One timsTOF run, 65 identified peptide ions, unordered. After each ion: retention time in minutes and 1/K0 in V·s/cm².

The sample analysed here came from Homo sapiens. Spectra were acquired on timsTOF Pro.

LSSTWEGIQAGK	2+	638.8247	44.2	0.924
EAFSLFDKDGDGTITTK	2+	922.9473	58.7	1.097
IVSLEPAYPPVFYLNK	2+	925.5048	87.5	1.134
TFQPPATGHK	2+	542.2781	19.6	0.877
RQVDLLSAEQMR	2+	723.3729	58.1	1.005
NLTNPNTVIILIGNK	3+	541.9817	74.6	0.840
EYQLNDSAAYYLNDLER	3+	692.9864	76.4	0.963
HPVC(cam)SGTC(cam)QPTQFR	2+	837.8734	25.3	1.048
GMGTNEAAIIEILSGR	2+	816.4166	88.5	1.042
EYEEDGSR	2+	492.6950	4.0	0.861
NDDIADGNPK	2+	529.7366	17.7	0.863
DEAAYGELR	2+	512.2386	33.4	0.854
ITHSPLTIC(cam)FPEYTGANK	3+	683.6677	63.9	0.860
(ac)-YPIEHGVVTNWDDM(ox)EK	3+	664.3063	57.0	0.883
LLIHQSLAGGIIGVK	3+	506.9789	61.6	0.838
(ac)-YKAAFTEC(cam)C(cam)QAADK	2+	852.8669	38.4	1.072
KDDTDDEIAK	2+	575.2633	9.5	0.880
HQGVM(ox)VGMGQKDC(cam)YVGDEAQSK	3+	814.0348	25.8	0.943
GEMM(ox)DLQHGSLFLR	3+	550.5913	56.4	0.810
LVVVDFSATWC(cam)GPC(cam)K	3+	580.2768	76.9	0.877
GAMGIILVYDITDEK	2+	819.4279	88.1	1.111
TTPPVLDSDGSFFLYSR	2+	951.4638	81.0	1.134
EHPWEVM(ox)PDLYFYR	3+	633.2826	72.8	0.856
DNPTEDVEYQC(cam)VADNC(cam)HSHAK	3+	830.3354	34.2	0.955
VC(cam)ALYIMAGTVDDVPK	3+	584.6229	78.5	0.898
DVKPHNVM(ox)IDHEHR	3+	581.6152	16.1	0.877
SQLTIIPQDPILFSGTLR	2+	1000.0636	95.4	1.188
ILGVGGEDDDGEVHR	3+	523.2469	37.7	0.811
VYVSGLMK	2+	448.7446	41.5	0.807
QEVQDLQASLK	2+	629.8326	41.6	0.962
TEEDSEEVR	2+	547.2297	13.6	0.862
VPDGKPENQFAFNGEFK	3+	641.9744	51.5	0.884
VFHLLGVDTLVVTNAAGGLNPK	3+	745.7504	84.4	0.951
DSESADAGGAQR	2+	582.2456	4.7	0.872
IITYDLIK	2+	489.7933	57.4	0.846
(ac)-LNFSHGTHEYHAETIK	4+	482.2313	37.1	0.808
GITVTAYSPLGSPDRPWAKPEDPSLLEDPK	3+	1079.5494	72.7	1.115
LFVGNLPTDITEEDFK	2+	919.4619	82.1	1.137
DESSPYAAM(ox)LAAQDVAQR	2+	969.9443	54.3	1.128
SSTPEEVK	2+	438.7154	9.3	0.792
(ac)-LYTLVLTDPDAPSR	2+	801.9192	84.8	1.040
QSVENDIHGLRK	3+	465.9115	24.1	0.763
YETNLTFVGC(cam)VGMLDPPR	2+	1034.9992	83.0	1.202
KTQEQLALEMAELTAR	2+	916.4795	63.7	1.137
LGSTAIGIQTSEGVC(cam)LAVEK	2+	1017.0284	67.5	1.179
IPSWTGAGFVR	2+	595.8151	61.6	0.916
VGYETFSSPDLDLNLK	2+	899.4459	76.0	1.107
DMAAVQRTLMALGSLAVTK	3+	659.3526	102.1	0.935
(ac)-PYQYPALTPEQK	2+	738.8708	53.1	1.022
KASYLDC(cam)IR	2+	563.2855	33.0	0.899
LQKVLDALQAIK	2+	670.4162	59.1	1.006
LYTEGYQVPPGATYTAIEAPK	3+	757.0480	65.6	1.066
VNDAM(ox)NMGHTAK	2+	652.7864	7.9	0.971
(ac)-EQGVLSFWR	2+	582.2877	81.9	0.876
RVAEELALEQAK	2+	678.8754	34.5	0.976
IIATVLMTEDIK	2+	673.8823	69.3	0.984
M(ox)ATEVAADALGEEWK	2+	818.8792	58.4	1.037
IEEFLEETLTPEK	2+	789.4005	67.9	1.049
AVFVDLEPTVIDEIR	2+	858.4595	89.2	1.097
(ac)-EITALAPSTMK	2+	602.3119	60.3	0.920
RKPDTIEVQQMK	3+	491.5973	23.0	0.816
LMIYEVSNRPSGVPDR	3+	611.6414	49.2	0.855
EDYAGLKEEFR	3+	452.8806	42.0	0.788
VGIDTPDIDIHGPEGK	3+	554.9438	54.7	0.835
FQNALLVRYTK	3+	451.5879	45.8	0.790